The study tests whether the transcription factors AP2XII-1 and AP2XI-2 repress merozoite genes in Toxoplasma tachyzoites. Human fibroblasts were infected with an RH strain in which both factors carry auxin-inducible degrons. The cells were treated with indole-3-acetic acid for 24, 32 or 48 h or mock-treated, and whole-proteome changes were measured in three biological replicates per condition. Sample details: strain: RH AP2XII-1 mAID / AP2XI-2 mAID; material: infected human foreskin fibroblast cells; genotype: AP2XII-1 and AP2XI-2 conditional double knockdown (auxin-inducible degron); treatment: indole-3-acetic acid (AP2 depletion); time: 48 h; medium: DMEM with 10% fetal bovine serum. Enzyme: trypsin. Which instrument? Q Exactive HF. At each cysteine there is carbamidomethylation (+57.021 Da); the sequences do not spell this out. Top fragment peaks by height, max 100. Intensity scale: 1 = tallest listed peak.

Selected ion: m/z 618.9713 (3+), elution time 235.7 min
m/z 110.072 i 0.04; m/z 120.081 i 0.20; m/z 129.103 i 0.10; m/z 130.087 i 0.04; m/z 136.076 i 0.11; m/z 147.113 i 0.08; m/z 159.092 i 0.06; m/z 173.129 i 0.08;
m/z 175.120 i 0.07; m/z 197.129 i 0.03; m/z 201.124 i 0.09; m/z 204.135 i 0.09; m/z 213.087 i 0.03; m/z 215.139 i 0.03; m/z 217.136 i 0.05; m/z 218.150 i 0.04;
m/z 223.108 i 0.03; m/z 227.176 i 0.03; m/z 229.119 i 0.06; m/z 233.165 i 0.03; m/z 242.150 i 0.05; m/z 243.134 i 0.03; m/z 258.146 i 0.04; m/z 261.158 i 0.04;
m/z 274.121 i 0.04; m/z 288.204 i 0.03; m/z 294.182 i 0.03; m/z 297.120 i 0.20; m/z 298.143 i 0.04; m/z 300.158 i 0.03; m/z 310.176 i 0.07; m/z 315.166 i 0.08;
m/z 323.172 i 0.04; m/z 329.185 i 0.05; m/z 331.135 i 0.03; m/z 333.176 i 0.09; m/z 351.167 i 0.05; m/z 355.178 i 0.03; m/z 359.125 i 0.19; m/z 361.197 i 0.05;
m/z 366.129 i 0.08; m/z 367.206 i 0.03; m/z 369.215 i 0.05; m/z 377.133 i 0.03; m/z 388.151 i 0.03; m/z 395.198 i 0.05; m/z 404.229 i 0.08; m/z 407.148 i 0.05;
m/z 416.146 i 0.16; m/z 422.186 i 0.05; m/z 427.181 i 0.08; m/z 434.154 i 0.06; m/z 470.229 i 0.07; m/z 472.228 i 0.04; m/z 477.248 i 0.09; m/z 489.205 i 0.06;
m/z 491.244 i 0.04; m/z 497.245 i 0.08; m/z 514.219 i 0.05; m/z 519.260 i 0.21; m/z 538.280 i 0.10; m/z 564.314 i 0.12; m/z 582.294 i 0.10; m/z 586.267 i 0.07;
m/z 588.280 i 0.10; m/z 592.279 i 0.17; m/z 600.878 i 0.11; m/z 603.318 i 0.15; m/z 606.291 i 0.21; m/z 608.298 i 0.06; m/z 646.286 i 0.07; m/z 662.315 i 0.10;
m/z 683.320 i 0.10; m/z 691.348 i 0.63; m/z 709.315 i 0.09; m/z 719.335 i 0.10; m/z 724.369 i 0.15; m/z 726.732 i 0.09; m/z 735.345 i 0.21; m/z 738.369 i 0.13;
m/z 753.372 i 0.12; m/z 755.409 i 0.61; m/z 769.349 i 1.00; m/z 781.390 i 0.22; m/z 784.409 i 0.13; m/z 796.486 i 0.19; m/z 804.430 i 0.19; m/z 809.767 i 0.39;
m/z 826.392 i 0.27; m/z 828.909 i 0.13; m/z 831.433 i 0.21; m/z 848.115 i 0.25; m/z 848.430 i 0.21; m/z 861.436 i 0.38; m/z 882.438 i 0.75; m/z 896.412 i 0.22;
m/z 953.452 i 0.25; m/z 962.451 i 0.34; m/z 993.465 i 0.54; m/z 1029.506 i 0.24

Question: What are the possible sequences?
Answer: AGLSPAEEAFLSYDWAK
P(correct): 90%
Could also be: AGLSPAEEAFLYSDWAK, 10%
Two adjacent residues could be the other way round.

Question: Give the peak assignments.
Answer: 120.08 -> imm F, 129.10 -> y1-H2O, 130.09 -> y1-NH3, 136.08 -> imm Y, 147.11 -> y1, 159.09 -> imm W, 201.12 -> y2-NH3, 218.15 -> y2, 242.15 -> b3, 258.15 -> internal-GLS, 298.14 -> internal-PAE, 329.19 -> b4, 366.13 -> internal-SYD, 369.22 -> internal-LSPA, 404.23 -> y3, 427.18 -> internal-PAEE, 519.26 -> y4, 606.29 -> y10-H2O²⁺, 608.30 -> b7-H2O, 769.35 -> y6, 826.39 -> b9, 882.44 -> y7, 1029.51 -> y8

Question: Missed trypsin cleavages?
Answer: No.

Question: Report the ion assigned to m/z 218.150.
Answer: Identity of m/z 218.150: y2 - the last 2 residues (AK), charge 1+.

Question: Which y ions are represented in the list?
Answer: y1, y2, y3, y4, y6, y7 and y8.

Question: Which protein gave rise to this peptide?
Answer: Family UPF0121 protein (BN1205_017580, B9PHR4, Toxoplasma gondii), residues 9 to 25.